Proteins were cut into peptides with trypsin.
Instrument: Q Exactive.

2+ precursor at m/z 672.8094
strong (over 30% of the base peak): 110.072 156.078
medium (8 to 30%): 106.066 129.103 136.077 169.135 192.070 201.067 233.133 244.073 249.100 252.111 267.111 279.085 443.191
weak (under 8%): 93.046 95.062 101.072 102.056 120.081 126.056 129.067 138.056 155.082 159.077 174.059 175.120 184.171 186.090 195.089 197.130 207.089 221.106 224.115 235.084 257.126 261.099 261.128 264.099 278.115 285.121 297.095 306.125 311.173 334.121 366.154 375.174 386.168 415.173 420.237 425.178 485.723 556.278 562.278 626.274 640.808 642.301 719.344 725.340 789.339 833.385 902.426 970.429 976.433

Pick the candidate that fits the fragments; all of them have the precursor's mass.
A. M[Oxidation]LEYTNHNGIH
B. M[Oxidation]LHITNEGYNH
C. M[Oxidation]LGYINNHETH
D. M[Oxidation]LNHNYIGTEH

Option D.

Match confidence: firm
Annotated peaks: 102.056 = imm E, 110.072 = imm H, 136.077 = imm Y, 156.078 = y1, 159.077 = internal GT, 197.130 = b2-CH4SO, 224.115 = internal NH-CO, 233.133 = a2, 252.111 = internal NH, 261.128 = b2, 267.111 = y2-H2O, 278.115 = internal NY, 285.121 = y2, 311.173 = b3-CH4SO, 366.154 = internal NHN, 375.174 = b3, 386.168 = y3, 415.173 = internal HNY, 425.178 = y4-H2O, 443.191 = y4, 485.723 = y8²⁺, 556.278 = y5, 562.278 = b5-CH4SO, 626.274 = b5, 640.808 = p-CH4SO²⁺, 719.344 = y6, 725.340 = b6-CH4SO, 789.339 = b6, 833.385 = y7, 902.426 = b7